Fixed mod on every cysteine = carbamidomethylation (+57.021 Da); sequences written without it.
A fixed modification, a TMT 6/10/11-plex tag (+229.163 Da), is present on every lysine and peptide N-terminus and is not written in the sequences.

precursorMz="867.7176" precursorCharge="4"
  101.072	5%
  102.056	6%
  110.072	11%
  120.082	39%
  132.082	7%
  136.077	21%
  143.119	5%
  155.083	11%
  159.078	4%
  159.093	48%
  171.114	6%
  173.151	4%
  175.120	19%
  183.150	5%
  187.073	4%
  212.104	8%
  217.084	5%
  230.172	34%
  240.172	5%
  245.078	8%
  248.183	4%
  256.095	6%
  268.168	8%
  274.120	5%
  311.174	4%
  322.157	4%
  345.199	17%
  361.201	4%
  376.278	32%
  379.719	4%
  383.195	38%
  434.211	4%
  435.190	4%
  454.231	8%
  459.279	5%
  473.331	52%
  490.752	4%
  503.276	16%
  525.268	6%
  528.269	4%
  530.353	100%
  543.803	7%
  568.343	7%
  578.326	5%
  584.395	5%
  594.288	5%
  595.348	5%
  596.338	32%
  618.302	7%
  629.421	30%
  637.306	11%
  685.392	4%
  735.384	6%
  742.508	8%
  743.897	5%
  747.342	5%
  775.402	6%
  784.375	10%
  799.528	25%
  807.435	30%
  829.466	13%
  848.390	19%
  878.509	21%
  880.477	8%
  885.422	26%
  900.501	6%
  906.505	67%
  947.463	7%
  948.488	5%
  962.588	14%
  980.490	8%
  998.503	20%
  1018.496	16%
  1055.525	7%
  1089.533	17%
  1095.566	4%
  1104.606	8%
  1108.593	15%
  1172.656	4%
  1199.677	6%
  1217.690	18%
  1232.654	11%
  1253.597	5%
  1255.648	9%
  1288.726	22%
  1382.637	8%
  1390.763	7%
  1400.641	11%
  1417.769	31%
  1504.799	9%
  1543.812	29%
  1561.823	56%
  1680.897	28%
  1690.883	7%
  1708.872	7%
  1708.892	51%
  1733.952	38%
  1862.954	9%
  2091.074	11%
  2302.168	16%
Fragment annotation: 102.056 -> immonium E, 110.072 -> immonium H, 120.082 -> immonium F, 136.077 -> immonium Y, 143.119 -> GL-CO internal, 155.083 -> PG internal, 159.078 -> AS internal, 159.093 -> immonium W, 171.114 -> GL internal, 187.073 -> DA internal, 212.104 -> PN internal, 217.084 -> ES internal, 230.172 -> intact tag, 268.168 -> PGL internal, 274.120 -> SW internal, 311.174 -> PNV internal, 376.278 -> y(1), 383.195 -> PGLD internal, 454.231 -> PGLDA internal, 459.279 -> b(3), 473.331 -> y(2), 525.268 -> PGLDAA internal, 530.353 -> y(3), 543.803 -> b(9)-H2O(2+), 568.343 -> a(4), 578.326 -> b(4)-H2O, 596.338 -> b(4), 629.421 -> y(4), 742.508 -> y(5), 743.897 -> b(13)-H2O(2+), 799.528 -> y(6), 807.435 -> b(6), 878.509 -> a(7), 906.505 -> b(7), 962.588 -> y(7), 1104.606 -> b(9), 1199.677 -> b(10)-H2O, 1217.690 -> b(10), 1288.726 -> b(11), 1417.769 -> b(12), 1504.799 -> b(13), 1543.812 -> b(14)-H2O, 1561.823 -> b(14), 1680.897 -> a(15), 1690.883 -> b(15)-H2O, 1708.892 -> b(15), 1862.954 -> b(17), 2091.074 -> b(19), 2302.168 -> b(22)-H2O
Best hit: AASHPNVPTLAESGFPGLDAASWYGLVGPK
Est. probability: 99%
PTMs: only the fixed ones
Elemental formula: C154[13C]8H245N37[15N]2O45
Calculated monoisotopic mass: 3466.8291 Da
Precursor mass error: +3.5 ppm
Share of listed intensity explained: 69%
Observed mass: 3466.841 Da

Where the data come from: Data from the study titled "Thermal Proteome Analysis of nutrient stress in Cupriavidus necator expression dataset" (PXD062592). Material from Cupriavidus necator H16 was analysed. Sample details: strain: H16; material: cells. Enzymatic digestion was performed using trypsin. Analysis was carried out on Q Exactive. These are deconvoluted peaks, so an ion of higher charge, the precursor included, can appear at its 1+ m/z.